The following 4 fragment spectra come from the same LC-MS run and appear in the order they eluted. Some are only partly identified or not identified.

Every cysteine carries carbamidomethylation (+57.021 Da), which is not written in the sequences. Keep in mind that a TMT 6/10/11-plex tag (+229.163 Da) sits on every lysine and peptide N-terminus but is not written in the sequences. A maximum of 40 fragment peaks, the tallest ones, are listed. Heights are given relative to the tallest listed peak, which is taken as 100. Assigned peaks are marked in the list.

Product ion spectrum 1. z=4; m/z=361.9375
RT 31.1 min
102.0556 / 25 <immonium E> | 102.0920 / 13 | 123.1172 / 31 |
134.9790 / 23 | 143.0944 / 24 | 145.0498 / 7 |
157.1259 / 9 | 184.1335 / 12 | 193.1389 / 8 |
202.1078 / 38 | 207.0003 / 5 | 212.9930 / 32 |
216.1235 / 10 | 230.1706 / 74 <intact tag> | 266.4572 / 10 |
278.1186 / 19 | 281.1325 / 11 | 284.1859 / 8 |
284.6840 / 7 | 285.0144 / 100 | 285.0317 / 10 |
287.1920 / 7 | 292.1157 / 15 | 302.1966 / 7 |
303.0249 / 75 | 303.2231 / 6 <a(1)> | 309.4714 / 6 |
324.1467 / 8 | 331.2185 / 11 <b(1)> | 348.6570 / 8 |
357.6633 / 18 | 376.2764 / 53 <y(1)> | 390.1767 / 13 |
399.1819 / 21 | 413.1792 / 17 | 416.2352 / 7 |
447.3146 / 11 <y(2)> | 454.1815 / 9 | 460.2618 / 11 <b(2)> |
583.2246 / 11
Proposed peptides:
1) TEELEEAK with a calcium ion in place of two protons (+37.947 Da) (unlocalised) | 40%

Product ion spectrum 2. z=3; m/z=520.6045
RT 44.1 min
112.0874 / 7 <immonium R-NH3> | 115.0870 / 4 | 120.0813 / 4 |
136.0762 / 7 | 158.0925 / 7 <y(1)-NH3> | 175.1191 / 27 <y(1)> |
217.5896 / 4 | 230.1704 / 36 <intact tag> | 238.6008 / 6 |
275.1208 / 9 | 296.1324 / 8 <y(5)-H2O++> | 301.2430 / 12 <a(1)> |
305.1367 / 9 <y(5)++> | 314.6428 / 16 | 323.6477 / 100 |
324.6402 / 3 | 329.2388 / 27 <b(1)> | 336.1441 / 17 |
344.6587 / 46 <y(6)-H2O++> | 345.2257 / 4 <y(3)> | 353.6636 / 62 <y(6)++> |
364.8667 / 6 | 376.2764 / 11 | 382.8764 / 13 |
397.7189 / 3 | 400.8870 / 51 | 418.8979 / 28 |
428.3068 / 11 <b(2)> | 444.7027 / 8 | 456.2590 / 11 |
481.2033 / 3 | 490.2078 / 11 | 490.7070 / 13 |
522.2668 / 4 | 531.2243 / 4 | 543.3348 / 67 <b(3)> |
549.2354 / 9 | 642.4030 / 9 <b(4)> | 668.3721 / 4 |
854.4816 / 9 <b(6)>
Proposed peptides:
1) VVDVPDPPEAVR + a calcium ion in place of two protons (+37.947 Da) (site open) | 90%
Source protein: Myosin-binding protein C, fast-type (Mybpc2, Q5XKE0)

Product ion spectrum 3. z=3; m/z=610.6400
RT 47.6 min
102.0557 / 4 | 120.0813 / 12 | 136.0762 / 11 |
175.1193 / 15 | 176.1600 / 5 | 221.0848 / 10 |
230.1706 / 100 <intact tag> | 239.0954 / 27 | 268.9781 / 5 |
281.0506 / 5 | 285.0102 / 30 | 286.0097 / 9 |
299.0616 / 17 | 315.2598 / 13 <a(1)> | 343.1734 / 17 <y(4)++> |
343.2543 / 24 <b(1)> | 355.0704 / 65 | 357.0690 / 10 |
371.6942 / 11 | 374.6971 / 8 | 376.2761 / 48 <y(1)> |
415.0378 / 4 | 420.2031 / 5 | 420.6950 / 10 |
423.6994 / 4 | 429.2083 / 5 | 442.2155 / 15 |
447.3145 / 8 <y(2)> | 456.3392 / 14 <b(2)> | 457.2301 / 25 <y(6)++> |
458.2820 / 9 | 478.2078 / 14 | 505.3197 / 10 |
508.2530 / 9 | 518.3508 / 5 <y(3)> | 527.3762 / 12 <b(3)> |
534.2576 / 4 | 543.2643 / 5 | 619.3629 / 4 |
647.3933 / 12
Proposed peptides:
1) ILACDDLDEAAK, carrying a calcium ion in place of two protons (+37.947 Da) at an undetermined site | 90%
Source protein: Succinate--CoA ligase [ADP-forming] subunit beta, mitochondrial (Sucla2, Q9Z2I9)

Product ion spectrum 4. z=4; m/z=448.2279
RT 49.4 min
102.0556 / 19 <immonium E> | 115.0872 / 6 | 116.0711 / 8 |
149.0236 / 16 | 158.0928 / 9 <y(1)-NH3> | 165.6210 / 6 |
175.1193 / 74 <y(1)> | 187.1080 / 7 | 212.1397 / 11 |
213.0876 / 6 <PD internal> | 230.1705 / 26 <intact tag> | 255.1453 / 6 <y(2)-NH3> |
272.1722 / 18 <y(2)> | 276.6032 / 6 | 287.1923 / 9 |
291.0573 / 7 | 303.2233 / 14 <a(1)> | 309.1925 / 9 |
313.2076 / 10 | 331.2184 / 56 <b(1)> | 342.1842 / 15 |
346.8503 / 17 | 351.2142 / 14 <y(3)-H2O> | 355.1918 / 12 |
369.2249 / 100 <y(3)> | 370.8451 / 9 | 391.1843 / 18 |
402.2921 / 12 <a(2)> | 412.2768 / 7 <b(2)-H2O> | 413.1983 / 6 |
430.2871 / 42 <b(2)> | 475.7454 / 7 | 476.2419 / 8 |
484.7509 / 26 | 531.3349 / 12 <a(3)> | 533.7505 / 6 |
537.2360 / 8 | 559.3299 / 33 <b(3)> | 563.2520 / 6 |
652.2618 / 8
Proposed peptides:
1) TVELDVADVPDPPR + a calcium ion in place of two protons (+37.947 Da) (site open) | 40%

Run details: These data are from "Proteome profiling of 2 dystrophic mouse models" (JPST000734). Origin (species): Mus musculus. Recorded for this sample: strain: C57BL/6 background; material: tibialis anterior muscle; health: mixed: healthy and Duchenne muscular dystrophy models; time: 80 weeks of age; multiplexed genotypes: wild type, mdx, mdx52 (3 mice each); fraction: IEF fraction 02. Digest: trypsin. Spectra were recorded on Q Exactive using HCD fragmentation.